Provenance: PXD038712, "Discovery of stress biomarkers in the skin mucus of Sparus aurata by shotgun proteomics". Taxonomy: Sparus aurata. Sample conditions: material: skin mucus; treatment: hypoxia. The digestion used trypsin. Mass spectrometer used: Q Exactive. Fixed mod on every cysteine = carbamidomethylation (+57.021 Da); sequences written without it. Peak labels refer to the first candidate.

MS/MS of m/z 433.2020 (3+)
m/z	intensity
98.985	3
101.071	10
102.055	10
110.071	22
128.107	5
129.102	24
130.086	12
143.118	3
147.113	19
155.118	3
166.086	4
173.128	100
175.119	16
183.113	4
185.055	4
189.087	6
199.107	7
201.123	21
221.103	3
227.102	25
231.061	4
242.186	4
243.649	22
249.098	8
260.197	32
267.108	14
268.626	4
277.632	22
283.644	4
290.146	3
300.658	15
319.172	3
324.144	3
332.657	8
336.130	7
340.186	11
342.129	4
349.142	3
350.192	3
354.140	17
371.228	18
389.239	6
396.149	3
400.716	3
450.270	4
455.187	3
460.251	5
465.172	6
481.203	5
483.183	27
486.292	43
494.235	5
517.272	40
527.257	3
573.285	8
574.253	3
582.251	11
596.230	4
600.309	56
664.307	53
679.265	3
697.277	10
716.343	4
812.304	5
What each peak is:
y(1) +K 147.113
y(2) +L 260.197
y(3) +E 389.239
y(4) +P 486.292
y(4)(2+) 243.649
y(6) +DD 716.343
b(3) +SEH 354.140
b(4) +E 483.183
b(5) +V 582.251
b(6) +D 697.277
b(6)(2+) 349.142
b(7) +D 812.304
b(8)(2+) +P 455.187
y(1)-18 129.102
y(1)-17 130.086
y(2)-18 242.186
y(3)-18 371.228
b(3)-18 336.130
b(4)-18 465.172
b(6)-18 679.265
a(2) 189.087
internal-PEL 340.186
internal-DPE 342.129
internal-EHE 396.149
internal-HEVD 481.203
immonium E 102.055
immonium H 110.071
Assignment: SEHEVDDPELK - 99%
Mods: none; Molecular formula: C54H84N14O23; Calculated monoisotopic mass: 1296.5834 Da; Bond coverage: 8 of 10; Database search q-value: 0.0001; Protein match: Proliferation-associated 2G4, b (pa2g4b, A0A671VN43); Measured neutral mass: 1296.584 Da